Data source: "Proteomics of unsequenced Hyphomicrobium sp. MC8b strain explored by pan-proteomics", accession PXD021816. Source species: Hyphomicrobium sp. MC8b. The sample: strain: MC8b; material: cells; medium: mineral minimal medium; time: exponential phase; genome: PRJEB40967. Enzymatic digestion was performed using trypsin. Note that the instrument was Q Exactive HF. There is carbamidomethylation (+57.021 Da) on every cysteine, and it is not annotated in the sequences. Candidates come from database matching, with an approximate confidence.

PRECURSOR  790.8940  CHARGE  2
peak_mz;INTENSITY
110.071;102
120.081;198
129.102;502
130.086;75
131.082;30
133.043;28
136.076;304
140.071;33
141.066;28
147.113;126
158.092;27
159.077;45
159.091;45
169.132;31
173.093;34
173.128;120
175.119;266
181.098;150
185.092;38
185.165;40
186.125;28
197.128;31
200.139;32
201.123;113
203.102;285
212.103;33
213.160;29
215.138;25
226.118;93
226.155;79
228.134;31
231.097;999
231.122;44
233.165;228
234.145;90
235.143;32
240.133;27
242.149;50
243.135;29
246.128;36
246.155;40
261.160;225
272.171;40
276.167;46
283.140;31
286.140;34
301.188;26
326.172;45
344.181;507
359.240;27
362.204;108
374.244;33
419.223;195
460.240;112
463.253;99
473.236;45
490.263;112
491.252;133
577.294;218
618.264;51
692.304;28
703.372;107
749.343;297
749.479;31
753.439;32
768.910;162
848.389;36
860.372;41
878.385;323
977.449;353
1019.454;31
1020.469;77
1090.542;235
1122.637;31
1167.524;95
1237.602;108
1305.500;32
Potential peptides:
  TELFIVEGDSAGGSAK, 0.50
  TEIFIVEGDSAGGSAK, 0.50
The sequence fits with Ile and with Leu.
Precursor neutral mass: 1579.773 Da
Fragment assignments for the first candidate:
* 120.081 = F immonium
* 129.102 = y1-H2O
* 130.086 = y1-NH3
* 131.082 = internal SA-CO
* 141.066 = internal SA-H2O
* 147.113 = y1
* 159.077 = internal SA
* 185.165 = internal IV-CO
* 200.139 = y2-H2O
* 201.123 = y2-NH3
* 203.102 = a2
* 213.160 = internal IV
* 215.138 = internal EL-CO
* 231.097 = b2
* 233.165 = internal LF-CO
* 243.135 = internal EL
* 261.160 = internal LF
* 286.140 = internal VEG
* 326.172 = b3-H2O
* 344.181 = b3
* 362.204 = y4
* 374.244 = internal LFI
* 419.223 = y5
* 463.253 = a4
* 473.236 = b4-H2O
* 490.263 = y6
* 491.252 = b4
* 577.294 = y7
* 749.343 = y9
* 860.372 = y10-H2O
* 878.385 = y10
* 977.449 = y11
* 1090.542 = y12
* 1237.602 = y13